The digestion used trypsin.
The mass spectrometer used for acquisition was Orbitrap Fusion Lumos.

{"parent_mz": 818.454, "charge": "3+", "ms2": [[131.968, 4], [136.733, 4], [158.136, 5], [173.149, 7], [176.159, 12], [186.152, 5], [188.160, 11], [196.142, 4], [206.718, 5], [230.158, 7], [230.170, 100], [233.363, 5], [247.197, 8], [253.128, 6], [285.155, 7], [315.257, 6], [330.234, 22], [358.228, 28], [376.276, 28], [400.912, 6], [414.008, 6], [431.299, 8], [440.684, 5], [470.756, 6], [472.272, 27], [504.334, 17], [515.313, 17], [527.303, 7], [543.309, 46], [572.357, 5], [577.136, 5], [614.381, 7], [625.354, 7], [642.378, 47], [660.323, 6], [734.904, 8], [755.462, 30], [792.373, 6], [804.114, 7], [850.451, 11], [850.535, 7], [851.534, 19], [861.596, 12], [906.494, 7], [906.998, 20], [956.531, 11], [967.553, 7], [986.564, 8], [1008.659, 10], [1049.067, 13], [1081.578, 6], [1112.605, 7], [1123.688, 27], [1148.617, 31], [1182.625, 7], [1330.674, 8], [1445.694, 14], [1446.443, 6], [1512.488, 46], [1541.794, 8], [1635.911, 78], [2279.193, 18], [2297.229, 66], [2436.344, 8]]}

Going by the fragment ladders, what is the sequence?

Precursor: m/z 818.454; charge: 3+; neutral mass: 2452.340 Da.

y ions, from the C-terminus, starting at water plus a proton (19.018):
y1 376.276: +357.258 = K(+229.16)
y2 504.334: +128.058 = Q
y3 861.596: +357.262 = K(+229.16)
y4 1008.659: +147.063 = F
y5 1123.688: +115.029 = D
End of the y ladder to MH+: 1329.66 = an unassigned stretch

Starting from a proton (1.007), the b series reads from the N-terminus:
b1 358.228: +357.221 = Q with the terminal +229.16
b2 472.272: +114.044 = N
b3 543.309: +71.037 = A
b4 642.378: +99.069 = V
b5 755.462: +113.084 = L/I
b(n) 1330.674: +575.212 = an unassigned stretch
b(n) 1445.694: +115.020 = D

Partial sequence: (+229.16)-QNAVL<575.212>DFK(+229.16)QK(+229.16). Read L as L or I.

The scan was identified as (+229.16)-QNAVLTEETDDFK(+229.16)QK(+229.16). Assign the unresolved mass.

- TEETD: calculated 575.207, observed 575.212
Whole peptide: calculated 2452.342 Da, measured 2452.340.

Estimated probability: 99%
Labelled peaks: 230.17 (intact tag), 285.16 (internal-NAV), 330.23 (a1), 358.23 (b1), 376.28 (y1), 431.30 (y3++), 472.27 (b2), 504.33 (y2), 515.31 (a3), 543.31 (b3), 614.38 (a4), 625.35 (b4-NH3), 642.38 (b4), 734.90 (y8++), 755.46 (b5), 861.60 (y3), 906.49 (y11++), 1008.66 (y4), 1123.69 (y5), 1330.67 (b10), 1445.69 (b11)